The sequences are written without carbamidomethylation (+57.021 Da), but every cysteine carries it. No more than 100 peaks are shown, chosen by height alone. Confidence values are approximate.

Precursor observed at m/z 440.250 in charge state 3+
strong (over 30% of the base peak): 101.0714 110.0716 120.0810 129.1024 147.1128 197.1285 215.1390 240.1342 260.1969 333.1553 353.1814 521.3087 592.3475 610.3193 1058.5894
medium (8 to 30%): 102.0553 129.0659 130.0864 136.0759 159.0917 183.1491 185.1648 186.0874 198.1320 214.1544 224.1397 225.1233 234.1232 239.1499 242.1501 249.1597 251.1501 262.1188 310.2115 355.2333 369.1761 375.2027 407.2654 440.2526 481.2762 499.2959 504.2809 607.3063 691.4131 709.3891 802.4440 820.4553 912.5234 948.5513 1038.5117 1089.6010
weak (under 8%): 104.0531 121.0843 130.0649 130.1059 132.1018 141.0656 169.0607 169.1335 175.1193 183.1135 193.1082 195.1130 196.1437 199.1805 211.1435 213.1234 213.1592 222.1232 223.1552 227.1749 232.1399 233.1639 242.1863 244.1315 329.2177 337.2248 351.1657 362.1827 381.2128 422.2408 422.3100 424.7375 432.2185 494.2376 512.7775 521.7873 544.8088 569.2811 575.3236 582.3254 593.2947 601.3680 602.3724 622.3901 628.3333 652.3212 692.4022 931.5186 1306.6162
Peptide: EIQKEVANFLK 99%
Modifications: none; Molecular formula: C60H99N15O18; Monoisotopic mass: 1317.7293 Da; Share of listed intensity explained: 56%; Backbone bonds with an ion: 8 of 10; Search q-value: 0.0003; Order not fixed by the main ion series: E1-Q3
Assignments: [(101.0714, "immonium Q"), (102.0553, "a1"), (120.0810, "immonium F"), (121.0843, "immonium F iso1"), (129.1024, "y1-H2O"), (130.0864, "y1-NH3"), (130.1059, "y1-H2O iso1"), (147.1128, "y1"), (186.0874, "internal AN"), (214.1544, "internal IQ-CO"), (215.1390, "a2"), (225.1233, "b2-H2O"), (234.1232, "internal NF-CO"), (242.1501, "internal IQ"), (242.1863, "y2-H2O"), (260.1969, "y2"), (262.1188, "internal NF"), (333.1553, "internal ANF"), (353.1814, "b3-H2O"), (375.2027, "internal NFL"), (407.2654, "y3"), (440.2526, "prec^3"), (481.2762, "b4-H2O"), (504.2809, "y4-NH3"), (521.3087, "y4"), (575.3236, "y5-NH3"), (592.3475, "y5"), (610.3193, "b5-H2O"), (628.3333, "b5"), (691.4131, "y6"), (709.3891, "b6-H2O"), (802.4440, "y7-H2O"), (820.4553, "y7"), (931.5186, "y8-NH3"), (948.5513, "y8")]

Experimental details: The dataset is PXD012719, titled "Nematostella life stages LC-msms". In terms of species, the sample is from Nematostella vectensis. The proteins had been digested by trypsin. The mass spectrometer was Q Exactive. Multiply charged fragments may be listed at their singly charged m/z, since the data were charge-deconvoluted.